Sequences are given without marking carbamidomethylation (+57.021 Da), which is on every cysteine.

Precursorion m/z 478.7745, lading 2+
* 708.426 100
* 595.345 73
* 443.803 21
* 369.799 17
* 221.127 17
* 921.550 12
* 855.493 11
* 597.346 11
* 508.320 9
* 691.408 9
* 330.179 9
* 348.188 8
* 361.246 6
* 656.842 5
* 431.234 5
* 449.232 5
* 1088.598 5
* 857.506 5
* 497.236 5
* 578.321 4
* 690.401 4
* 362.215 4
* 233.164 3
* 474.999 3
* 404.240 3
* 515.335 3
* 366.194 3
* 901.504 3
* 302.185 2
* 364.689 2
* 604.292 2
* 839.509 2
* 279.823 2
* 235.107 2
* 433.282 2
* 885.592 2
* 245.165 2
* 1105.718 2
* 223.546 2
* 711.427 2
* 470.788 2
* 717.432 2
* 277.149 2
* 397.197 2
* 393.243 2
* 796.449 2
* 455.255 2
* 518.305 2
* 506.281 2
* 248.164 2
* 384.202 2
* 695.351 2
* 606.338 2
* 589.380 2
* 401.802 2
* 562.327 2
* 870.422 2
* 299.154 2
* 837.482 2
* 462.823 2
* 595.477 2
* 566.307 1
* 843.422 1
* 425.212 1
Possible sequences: {"TFISFLTK": "secure, 99%"}
Modifications: none
Bond coverage: 6 of 7
From protein: Undecaprenyl-diphosphatase (uppP, Q9RB37)
Neutral mass: 955.534 Da
Peaks accounted for: {"221.127": "a2", "235.107": "internal-SF", "248.164": "y2", "361.246": "y3", "431.234": "b4-18", "449.232": "b4", "508.320": "y4", "578.321": "y5-17", "595.345": "y5", "691.408": "y6-17", "708.426": "y6", "837.482": "y7-18", "855.493": "y7"}

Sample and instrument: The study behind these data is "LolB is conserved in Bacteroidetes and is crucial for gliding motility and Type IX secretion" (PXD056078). Material from Flavobacterium johnsoniae was analysed. Digestion enzyme: trypsin. Analysis was carried out on timsTOF Pro.